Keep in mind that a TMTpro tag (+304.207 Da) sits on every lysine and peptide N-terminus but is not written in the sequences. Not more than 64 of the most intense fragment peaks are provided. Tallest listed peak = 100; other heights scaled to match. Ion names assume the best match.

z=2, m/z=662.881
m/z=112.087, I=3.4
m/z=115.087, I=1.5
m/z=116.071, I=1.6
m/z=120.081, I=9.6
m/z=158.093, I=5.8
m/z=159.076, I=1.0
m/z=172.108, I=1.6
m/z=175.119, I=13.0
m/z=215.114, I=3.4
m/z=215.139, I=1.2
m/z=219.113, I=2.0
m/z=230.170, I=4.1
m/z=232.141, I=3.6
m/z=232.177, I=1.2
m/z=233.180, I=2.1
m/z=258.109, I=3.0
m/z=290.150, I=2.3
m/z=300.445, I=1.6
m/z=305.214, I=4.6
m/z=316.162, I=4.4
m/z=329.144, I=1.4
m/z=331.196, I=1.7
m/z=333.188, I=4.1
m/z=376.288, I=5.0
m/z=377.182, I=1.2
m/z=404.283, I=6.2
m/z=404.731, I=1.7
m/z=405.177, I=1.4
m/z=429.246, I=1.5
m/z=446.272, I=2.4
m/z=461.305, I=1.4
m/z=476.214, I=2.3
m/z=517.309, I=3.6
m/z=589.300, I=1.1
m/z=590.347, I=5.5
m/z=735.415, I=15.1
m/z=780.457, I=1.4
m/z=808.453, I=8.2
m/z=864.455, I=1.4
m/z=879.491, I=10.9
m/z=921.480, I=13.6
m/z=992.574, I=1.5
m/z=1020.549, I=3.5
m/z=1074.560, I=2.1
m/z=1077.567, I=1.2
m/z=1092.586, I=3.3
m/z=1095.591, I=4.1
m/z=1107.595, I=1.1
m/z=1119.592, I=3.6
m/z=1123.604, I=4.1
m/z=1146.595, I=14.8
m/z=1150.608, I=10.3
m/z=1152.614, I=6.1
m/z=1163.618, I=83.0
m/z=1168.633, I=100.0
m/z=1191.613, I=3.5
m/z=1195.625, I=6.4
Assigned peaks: immonium R-NH3 112.087, immonium F 120.081, y1-NH3 158.093, y1 175.119, y2-NH3 215.114, y2 232.141, internal GEA 258.109, internal AFA 290.150, intact tag 305.214, y3-NH3 316.162, y3 333.188, a1 376.288, b1 404.283, internal GEAF 405.177, y4-NH3 429.246, y4 446.272, b2 461.305, y5 517.309, b3 590.347, y7 735.415, a5 780.457, b5 808.453, y8 864.455, b6 879.491, y9 921.480, b7 992.574
Peptide call: VGEAFALTGR
Confidence: high, 99%
Next best: n/a
Modified residues: only the fixed ones | Elemental formula: C53[13C]7H98N14[15N]2O17 | Matched intensity: 33% | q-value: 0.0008 | Protein: Titin (TTN, Q8WZ42) | Location: 17759-17768 | Neutral mass: 1323.747 Da | Residues whose order the peaks leave open: A4-F5

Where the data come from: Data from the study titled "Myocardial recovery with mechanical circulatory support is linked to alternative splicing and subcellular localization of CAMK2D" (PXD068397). Species of origin: Homo sapiens. Protease: trypsin. The mass spectrometer used for acquisition was Q Exactive HF-X. Fragments with a clear isotope pattern were recalculated as singly charged ions.